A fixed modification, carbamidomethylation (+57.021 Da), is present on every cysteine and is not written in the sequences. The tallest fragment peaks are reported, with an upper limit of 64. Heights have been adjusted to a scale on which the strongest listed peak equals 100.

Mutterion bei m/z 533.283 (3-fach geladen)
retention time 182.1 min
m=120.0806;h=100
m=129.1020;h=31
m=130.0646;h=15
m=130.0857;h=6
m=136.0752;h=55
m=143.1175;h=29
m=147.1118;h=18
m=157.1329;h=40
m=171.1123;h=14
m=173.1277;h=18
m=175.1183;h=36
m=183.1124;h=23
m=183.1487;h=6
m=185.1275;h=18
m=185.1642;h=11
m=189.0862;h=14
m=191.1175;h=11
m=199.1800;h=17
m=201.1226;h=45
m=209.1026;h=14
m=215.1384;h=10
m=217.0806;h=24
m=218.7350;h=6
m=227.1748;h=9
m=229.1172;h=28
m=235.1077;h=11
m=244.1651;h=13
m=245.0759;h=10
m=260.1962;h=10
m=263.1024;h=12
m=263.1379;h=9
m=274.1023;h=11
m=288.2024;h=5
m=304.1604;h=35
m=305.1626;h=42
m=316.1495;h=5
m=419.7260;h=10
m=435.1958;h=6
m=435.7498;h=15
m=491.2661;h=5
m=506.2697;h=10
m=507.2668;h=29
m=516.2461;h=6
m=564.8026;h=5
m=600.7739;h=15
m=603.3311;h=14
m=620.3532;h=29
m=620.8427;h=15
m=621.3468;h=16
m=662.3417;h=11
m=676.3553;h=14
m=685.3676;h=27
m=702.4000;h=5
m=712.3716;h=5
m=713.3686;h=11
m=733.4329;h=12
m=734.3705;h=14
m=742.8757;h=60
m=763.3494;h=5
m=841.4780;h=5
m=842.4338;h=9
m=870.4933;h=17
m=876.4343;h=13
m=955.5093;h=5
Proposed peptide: LDELEQHLLGFQR 99%
Modifications: none
Formula: C71H112N20O22
Calculated mass: 1596.8260 Da
Explained intensity: 51%
Bond coverage: 8 of 12
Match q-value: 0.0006
Order taken from the database: L4-Q6, G10-Q12
Ions assigned:
m=120.0806;h=100 = immonium F
m=129.1020;h=31 = unassigned
m=130.0646;h=15 = unassigned
m=130.0857;h=6 = unassigned
m=136.0752;h=55 = unassigned
m=143.1175;h=29 = internal-LG-CO
m=147.1118;h=18 = unassigned
m=157.1329;h=40 = unassigned
m=171.1123;h=14 = internal-LG
m=173.1277;h=18 = unassigned
m=175.1183;h=36 = y1
m=183.1124;h=23 = unassigned
m=183.1487;h=6 = unassigned
m=185.1275;h=18 = unassigned
m=185.1642;h=11 = unassigned
m=189.0862;h=14 = unassigned
m=191.1175;h=11 = unassigned
m=199.1800;h=17 = internal-LL-CO
m=201.1226;h=45 = a2
m=209.1026;h=14 = unassigned
m=215.1384;h=10 = unassigned
m=217.0806;h=24 = internal-DE-CO
m=218.7350;h=6 = unassigned
m=227.1748;h=9 = internal-LL
m=229.1172;h=28 = b2
m=235.1077;h=11 = unassigned
m=244.1651;h=13 = unassigned
m=245.0759;h=10 = internal-DE
m=260.1962;h=10 = unassigned
m=263.1024;h=12 = unassigned
m=263.1379;h=9 = unassigned
m=274.1023;h=11 = unassigned
m=288.2024;h=5 = unassigned
m=304.1604;h=35 = unassigned
m=305.1626;h=42 = unassigned
m=316.1495;h=5 = unassigned
m=419.7260;h=10 = unassigned
m=435.1958;h=6 = unassigned
m=435.7498;h=15 = y7(2+)
m=491.2661;h=5 = y8-NH3(2+)
m=506.2697;h=10 = unassigned
m=507.2668;h=29 = y4
m=516.2461;h=6 = unassigned
m=564.8026;h=5 = unassigned
m=600.7739;h=15 = unassigned
m=603.3311;h=14 = y5-NH3
m=620.3532;h=29 = y5
m=620.8427;h=15 = y10(2+)
m=621.3468;h=16 = y10(2+) 13C
m=662.3417;h=11 = unassigned
m=676.3553;h=14 = y11-H2O(2+)
m=685.3676;h=27 = y11(2+)
m=702.4000;h=5 = unassigned
m=712.3716;h=5 = b12(2+)
m=713.3686;h=11 = unassigned
m=733.4329;h=12 = y6
m=734.3705;h=14 = y12-NH3(2+)
m=742.8757;h=60 = y12(2+)
m=763.3494;h=5 = unassigned
m=841.4780;h=5 = unassigned
m=842.4338;h=9 = unassigned
m=870.4933;h=17 = y7
m=876.4343;h=13 = unassigned
m=955.5093;h=5 = unassigned

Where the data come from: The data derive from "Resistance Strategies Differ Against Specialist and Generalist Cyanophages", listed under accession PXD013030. Experimental condition: organism: Synechococcus; treatment: cyanophage infection. Digested with trypsin. Mass spectrometer Q Exactive, fragmentation HCD.